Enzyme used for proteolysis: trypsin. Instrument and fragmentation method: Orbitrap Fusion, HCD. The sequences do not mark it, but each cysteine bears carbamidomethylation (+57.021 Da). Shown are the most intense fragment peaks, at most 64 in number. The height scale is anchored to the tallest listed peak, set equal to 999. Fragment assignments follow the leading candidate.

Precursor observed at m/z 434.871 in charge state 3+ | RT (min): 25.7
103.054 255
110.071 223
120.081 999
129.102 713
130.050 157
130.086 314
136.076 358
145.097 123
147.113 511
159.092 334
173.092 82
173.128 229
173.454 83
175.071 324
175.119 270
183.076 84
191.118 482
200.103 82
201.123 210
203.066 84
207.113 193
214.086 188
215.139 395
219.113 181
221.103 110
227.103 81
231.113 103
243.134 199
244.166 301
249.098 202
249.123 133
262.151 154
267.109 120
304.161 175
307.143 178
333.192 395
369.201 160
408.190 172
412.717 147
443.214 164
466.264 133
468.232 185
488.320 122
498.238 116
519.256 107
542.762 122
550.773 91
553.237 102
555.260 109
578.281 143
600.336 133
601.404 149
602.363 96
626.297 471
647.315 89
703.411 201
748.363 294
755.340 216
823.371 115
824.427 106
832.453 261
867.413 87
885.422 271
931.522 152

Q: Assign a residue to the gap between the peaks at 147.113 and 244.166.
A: Taking the difference yields 97.053, in agreement with proline (P), residue mass 97.053.

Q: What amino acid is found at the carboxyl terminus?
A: K (lysine).

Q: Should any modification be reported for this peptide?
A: No, nothing to report.

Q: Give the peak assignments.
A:
immonium H 110.071
immonium F 120.081
y1-18 129.102
y1-17 130.086
y1 147.113
a2 175.071
b2 203.066
y2 244.166
y6^2 369.201
y7^2 412.717
y8-18^2 468.232
y9^2 550.773
y5 600.336
y7 824.427

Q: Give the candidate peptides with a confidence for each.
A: DSFESHEINPK
Confidence in the match: 0.99

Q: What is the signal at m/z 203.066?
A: m/z 203.066 is assigned as b2, that is, the first 2 residues (DS), charge 1+.

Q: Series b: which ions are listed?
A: b2.